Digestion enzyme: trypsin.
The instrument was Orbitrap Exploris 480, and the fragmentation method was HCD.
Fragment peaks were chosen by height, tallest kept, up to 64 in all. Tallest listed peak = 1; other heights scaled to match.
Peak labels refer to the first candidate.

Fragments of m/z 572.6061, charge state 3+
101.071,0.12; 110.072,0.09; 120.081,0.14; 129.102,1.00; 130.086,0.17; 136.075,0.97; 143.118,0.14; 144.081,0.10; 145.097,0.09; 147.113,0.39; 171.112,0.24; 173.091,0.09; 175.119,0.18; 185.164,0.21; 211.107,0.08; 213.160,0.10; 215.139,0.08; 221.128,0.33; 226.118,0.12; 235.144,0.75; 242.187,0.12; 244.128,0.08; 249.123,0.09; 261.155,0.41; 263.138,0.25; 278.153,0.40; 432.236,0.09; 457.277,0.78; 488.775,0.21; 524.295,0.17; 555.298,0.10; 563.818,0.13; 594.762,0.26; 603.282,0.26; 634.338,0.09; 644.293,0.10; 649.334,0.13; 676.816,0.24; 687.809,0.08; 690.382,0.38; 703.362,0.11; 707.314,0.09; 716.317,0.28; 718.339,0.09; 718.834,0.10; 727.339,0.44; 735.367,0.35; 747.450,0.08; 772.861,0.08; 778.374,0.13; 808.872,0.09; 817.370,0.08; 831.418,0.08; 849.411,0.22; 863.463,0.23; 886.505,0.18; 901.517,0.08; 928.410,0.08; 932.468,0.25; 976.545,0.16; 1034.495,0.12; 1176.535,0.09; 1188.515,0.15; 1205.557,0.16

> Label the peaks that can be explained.
y1 147.11, y2 278.15, y6 649.33, y7 778.37, y8 849.41, y10 1034.50, y12 1205.56, y12^2 603.28, y13^2 676.82, y14^2 727.34, y15^2 808.87, b2 263.14, y1-H2O 129.10, y1-NH3 130.09, y14-H2O^2 718.34, y14-NH3^2 718.83, a2 235.14, int. TF-CO 221.13, int. TF 249.12, immonium Q 101.07, immonium F 120.08, immonium Y 136.08

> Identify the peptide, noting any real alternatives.
VYTFGNGQAEGKADMK, confident

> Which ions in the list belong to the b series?
b2.

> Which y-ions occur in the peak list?
y1, y2, y6, y7, y8, y10, y12, y13, y14 and y15.

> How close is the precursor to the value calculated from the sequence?
The theoretical value, m/z 572.6068, yields a relative error of -1.2 ppm.

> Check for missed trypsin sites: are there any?
missed=1; after K12.